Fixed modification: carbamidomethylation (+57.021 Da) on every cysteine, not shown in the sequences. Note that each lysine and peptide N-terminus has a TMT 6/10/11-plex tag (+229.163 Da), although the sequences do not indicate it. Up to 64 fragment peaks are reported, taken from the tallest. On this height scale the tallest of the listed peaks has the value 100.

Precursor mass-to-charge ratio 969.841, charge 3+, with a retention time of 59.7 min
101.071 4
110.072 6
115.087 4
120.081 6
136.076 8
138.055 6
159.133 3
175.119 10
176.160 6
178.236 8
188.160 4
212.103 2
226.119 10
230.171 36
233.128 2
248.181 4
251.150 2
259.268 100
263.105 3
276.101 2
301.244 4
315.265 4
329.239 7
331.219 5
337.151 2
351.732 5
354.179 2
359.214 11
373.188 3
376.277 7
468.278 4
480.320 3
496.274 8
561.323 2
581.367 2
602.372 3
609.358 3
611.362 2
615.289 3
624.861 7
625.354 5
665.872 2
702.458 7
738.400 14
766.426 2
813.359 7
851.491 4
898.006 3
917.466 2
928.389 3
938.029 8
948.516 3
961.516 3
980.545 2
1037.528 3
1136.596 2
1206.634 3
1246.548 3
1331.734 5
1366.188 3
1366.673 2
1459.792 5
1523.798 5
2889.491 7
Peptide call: EHIELQFATYN(+0.98)TEAEKRPDR selected as M+1
Probability: 0.35
Alternative assignments: EHIELQ(+0.98)FATYNTEAEKRPDR selected as M+1 (prob. 0.35)
Interpreted peaks, assuming the first:
- immonium Q, 101.071
- immonium H, 110.072
- immonium F, 120.081
- immonium Y, 136.076
- y1, 175.119
- whole tag, 230.171
- a1, 331.219
- b1, 359.214
- a2, 468.278
- b2, 496.274
- a3, 581.367
- b3, 609.358
- y9(2+), 665.872
- b4, 738.400
- b5, 851.491

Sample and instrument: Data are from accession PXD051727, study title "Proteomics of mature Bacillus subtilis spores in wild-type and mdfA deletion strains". The material is from Bacillus subtilis PY79. Sample details: strain: PY79; material: mature spores; extract: high pH reversed-phase peptide fraction; fraction: 3. The enzyme used for digestion was trypsin. Run on Orbitrap Fusion.